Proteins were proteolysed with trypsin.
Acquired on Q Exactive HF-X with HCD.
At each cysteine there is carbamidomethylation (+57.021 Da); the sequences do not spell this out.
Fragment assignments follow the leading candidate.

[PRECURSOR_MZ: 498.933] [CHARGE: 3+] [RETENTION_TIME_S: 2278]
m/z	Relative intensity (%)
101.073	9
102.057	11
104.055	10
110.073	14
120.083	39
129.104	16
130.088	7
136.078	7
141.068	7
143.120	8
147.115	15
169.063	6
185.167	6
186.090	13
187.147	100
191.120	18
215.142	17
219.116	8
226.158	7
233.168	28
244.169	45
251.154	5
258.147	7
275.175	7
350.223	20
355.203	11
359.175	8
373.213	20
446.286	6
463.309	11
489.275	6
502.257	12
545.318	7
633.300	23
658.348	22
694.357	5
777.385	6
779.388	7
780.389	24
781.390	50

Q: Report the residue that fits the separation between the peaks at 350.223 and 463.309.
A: The gap comes to 113.086. The residue that fits is leucine or isoleucine (L/I), residue mass 113.084.

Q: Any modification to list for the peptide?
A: No, there is none to report.

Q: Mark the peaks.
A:
- imm E, 102.06
- imm M, 104.06
- imm H, 110.07
- y1-H2O, 129.10
- y1-NH3, 130.09
- y1, 147.12
- a2, 185.17
- y2-H2O, 226.16
- y2, 244.17
- b3, 350.22
- y3-H2O, 355.20
- y3, 373.21
- b4, 463.31
- y4, 502.26
- y5, 633.30

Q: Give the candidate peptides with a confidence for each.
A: IVHLVNGEMEEPK (confident)

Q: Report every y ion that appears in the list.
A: y1, y2, y3, y4 and y5.